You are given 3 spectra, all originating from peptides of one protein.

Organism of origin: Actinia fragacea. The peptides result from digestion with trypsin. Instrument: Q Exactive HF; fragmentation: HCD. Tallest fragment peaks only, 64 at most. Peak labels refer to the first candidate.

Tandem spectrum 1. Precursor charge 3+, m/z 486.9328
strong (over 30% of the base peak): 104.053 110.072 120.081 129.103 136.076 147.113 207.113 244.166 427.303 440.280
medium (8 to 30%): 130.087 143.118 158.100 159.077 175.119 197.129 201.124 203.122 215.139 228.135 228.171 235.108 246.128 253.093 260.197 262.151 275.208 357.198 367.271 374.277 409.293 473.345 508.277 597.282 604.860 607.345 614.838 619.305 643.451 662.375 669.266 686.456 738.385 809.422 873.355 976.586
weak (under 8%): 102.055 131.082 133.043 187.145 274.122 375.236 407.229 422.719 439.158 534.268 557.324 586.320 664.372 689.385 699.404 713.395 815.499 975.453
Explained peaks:
ion	m/z
y1	147.113
y2	275.208
y3	374.277
y4	473.345
y6	643.451
y9	976.586
y10++	557.324
y11++	614.838
y12++	664.372
b6	669.266
b8	873.355
y1-H2O	129.103
y1-NH3	130.087
a2	203.122
internal DHAD	439.158
immonium M	104.053
immonium H	110.072
immonium F	120.081
Peptide: MVDHADFGLVVKK
Est. probability: 99%

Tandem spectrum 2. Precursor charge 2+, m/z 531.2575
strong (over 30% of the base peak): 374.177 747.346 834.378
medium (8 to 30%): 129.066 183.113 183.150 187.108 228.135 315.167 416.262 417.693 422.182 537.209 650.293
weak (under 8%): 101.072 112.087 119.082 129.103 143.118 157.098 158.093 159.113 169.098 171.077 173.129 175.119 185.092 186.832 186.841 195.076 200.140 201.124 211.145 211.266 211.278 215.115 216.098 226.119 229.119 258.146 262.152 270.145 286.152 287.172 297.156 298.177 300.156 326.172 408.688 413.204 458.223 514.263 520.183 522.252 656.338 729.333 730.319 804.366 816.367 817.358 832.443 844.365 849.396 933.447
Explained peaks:
ion	m/z
y1	175.119
y2	262.152
y3	422.182
y4	537.209
y5	650.293
y6	747.346
y6++	374.177
y7	834.378
y7++	417.693
y8	933.447
b2	129.066
b3	228.135
b4	315.167
y1-NH3	158.093
y4-NH3	520.183
y6-H2O	729.333
y6-NH3	730.319
y7-H2O	816.367
y7-NH3	817.358
y7-H2O++	408.688
y8-H2O++	458.223
b4-H2O	297.156
a2	101.072
a3	200.140
a4	287.172
prec-H2O++	522.252
internal SP-CO	157.098
internal VS-CO	159.113
internal VS-H2O	169.098
internal PI-CO	183.150
internal SP	185.092
internal VS	187.108
internal ID-CO	201.124
internal PI	211.145
internal ID	229.119
internal AVS	258.146
internal SPI	298.177
internal PID	326.172
internal SPID	413.204
immonium R-NH3	112.087
Peptide: GAVSPIDC[+57.0215]SR
Est. probability: 99%

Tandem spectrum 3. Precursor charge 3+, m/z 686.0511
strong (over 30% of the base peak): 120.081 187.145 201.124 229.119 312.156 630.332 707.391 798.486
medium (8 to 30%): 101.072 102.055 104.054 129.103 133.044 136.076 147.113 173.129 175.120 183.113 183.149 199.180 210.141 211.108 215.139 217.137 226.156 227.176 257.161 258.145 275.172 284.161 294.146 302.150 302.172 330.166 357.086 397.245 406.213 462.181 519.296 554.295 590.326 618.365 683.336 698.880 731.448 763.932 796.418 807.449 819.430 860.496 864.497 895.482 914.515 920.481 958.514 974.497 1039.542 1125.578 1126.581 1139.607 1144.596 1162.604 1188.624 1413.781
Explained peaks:
ion	m/z
y1	147.113
y2	275.172
y3	406.213
y4	519.296
y5	618.365
y6	731.448
y7	860.496
y10	1188.624
y12	1413.781
y12++	707.391
y13++	763.932
y14++	807.449
y16++	914.515
b2	229.119
b3	330.166
y1-H2O	129.103
y2-H2O	257.161
y2-NH3	258.145
y12-NH3++	698.880
b2-H2O	211.108
b3-H2O	312.156
a1	102.055
a2	201.124
a3	302.172
internal TI-CO	187.145
internal TI	215.139
internal PK	226.156
internal PKDNV	554.295
internal PKDNVE	683.336
immonium Q	101.072
immonium M	104.054
Peptide: EVTISLPKDNVEIVLMQK
Est. probability: 99%

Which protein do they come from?
Mucin-5AC-like (LOC116293413, A0A6P8HLS4, Actinia tenebrosa).